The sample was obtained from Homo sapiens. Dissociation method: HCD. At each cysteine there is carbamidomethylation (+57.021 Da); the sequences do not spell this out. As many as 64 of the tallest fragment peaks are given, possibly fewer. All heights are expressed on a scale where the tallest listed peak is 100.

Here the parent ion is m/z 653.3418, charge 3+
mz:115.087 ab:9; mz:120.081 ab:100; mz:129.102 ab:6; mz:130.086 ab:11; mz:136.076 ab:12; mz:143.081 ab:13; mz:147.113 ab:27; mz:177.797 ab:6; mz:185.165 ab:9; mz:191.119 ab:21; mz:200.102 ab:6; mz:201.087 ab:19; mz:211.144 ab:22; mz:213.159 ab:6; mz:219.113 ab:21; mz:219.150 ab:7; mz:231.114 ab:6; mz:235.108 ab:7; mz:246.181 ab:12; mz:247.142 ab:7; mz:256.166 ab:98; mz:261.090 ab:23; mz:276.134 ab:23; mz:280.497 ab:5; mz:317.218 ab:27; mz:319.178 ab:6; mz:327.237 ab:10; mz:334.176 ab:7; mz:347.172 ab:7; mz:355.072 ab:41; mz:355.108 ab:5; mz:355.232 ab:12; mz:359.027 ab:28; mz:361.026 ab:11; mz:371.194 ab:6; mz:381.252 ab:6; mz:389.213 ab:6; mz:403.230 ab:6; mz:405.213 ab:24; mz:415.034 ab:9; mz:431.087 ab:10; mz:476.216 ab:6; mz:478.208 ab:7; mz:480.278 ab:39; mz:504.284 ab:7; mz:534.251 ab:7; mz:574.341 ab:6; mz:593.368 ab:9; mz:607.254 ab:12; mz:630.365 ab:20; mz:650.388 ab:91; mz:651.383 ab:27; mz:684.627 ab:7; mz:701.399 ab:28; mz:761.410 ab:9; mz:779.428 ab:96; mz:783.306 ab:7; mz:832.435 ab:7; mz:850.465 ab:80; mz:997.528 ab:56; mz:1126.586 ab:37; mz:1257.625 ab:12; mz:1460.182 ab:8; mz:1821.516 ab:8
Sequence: AALVFAGAMEFAEGLYAVK
Match probability: 0.99
Mods: none; Chemical formula: C92H140N20O25S; Monoisotopic mass: 1957.0019 Da; Precursor error: +0.8 ppm; Explained intensity: 79%; Protein: Malonyl-CoA-acyl carrier protein transacylase, mitochondrial (MCAT, Q8IVS2); Protein's organism: Homo sapiens; Precursor neutral mass: 1957.004 Da; Stretches of unproven order: F5-G7
Peak labels:
147.113	y1 +K
246.181	y2 +V
317.218	y3 +A
480.278	y4 +Y
593.368	y5 +L
650.388	y6 +G
779.428	y7 +E
850.465	y8 +A
997.528	y9 +F
1126.586	y10 +E
1257.625	y11 +M
143.081	b2 +AA
256.166	b3 +L
355.232	b4 +V
630.365	b7 +FAG
701.399	b8 +A
832.435	b9 +M
129.102	y1-H2O
130.086	y1-NH3
761.410	y7-H2O
115.087	a2
327.237	a4
185.165	internal LV-CO
191.119	internal FA-CO
200.102	internal AGA
201.087	internal AE
213.159	internal LV
219.113	internal FA
219.150	internal VF-CO
235.108	internal YA
247.142	internal VF
261.090	internal ME
276.134	internal FAG
334.176	internal GLY
347.172	internal FAGA
371.194	internal AEGL
405.213	internal GLYA
120.081	imm(F)
136.076	imm(Y)